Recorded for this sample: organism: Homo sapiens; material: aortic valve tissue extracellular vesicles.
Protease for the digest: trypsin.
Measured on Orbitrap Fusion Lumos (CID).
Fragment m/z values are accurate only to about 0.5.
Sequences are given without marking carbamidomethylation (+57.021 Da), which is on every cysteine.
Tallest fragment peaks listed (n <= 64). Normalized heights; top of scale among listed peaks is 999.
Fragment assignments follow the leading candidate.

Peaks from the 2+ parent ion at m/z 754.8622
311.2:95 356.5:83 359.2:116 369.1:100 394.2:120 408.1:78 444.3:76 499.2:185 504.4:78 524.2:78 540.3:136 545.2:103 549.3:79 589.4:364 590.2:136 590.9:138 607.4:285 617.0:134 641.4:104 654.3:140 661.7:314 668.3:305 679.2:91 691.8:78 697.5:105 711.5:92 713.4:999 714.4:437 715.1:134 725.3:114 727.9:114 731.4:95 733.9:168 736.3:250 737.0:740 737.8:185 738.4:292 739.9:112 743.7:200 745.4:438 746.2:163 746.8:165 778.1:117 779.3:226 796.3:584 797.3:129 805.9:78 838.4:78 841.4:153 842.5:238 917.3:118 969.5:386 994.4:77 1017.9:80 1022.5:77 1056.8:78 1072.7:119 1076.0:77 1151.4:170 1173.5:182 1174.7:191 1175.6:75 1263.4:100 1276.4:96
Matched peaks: 359.2 (y_3) | 713.4 (y_6) | 841.4 (y_7) | 969.5 (y_8) | 549.3 (y_9++) | 311.2 (b_2) | 668.3 (b_5) | 796.3 (b_6) | 1263.4 (b_10) | 394.2 (b_3-H2O) | 779.3 (b_6-NH3) | 540.3 (b_4 or y_9-H2O++) | 745.4 (precursor-H2O++) | 714.4 (y_6 iso1) | 797.3 (b_6 iso1)
Assignment: M(diox)FTQQQPQELAR
Estimated probability: 90%
Lower-ranked matches: none found
Modified residues: dioxidation on M1
Formula: C63H101N19O22S
Theoretical neutral mass: 1507.7089 Da
Mass error: +0.6 ppm
Intensity explained: 37%
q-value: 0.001
Protein: BTB/POZ domain-containing protein KCTD12 (KCTD12, Q96CX2)
Measured neutral mass: 1507.710 Da
Order not fixed by the main ion series: M1-F2, P7-E9, A11-R12